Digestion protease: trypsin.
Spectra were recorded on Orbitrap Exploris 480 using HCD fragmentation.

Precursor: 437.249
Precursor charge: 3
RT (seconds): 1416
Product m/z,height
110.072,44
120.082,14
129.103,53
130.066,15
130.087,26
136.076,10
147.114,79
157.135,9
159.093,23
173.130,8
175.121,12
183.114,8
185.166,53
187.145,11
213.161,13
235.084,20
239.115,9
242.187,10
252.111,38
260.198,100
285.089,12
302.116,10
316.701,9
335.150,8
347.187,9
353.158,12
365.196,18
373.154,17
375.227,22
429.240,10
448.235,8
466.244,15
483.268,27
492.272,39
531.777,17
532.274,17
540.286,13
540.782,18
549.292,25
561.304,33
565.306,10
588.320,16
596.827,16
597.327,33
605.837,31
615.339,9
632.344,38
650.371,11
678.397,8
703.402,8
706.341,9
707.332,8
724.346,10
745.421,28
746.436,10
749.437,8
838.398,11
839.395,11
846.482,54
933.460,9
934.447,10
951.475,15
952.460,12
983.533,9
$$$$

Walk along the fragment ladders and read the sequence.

Neutral mass 1308.725 Da (precursor m/z 437.249, 3+).

y series read C-terminus first; origin at water plus a proton (19.018):
y1 147.114: +128.096 = K
y2 260.198: +113.084 = L/I
y3 375.227: +115.029 = D
y4 561.304: +186.077 = W
y5 632.344: +71.040 = A
y6 745.421: +113.077 = L/I
y7 846.482: +101.061 = T
y8 983.533: +137.051 = H
Spacing between the final y ion and MH+: 326.20 = an unassigned stretch

In the b series, reading runs from the N-terminus and begins at a proton (1.007):
b2 213.161: +212.154 = perhaps L/I + V (order unknown)
b? 565.306: +352.145 = an unassigned stretch
b? 678.397: +113.091 = L/I
b? 749.437: +71.040 = A

b 213.161 plus y 983.533 differs from the neutral mass plus two protons by 114.05 = N

The steps fix <gap 212.154>NHTLAWDLK, where a mass stands for residues that they leave open. I and L are not distinguished.

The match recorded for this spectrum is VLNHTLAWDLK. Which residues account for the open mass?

The gap of 212.154 is VL, calculated 212.152.
The peptide's calculated mass is 1308.719 Da.

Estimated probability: 0.99
Fragment assignments: 110.072 (imm. H), 129.103 (y1-H2O), 130.087 (y1-NH3), 147.114 (y1), 159.093 (imm. W), 185.166 (a2), 213.161 (b2), 239.115 (int. HT), 242.187 (y2-H2O), 252.111 (int. NH), 260.198 (y2), 302.116 (int. WD), 335.150 (int. NHT-H2O), 353.158 (int. NHT), 365.196 (int. LNH), 373.154 (int. AWD), 375.227 (y3), 466.244 (int. LNHT), 483.268 (y8-H2O++), 492.272 (y8++), 540.286 (y9-H2O++), 540.782 (y9-NH3++), 549.292 (y9++), 561.304 (y4), 565.306 (b5), 596.827 (y10-H2O++), 597.327 (y10-NH3++), 605.837 (y10++), 632.344 (y5), 678.397 (b6), 745.421 (y6), 749.437 (b7), 846.482 (y7), 983.533 (y8)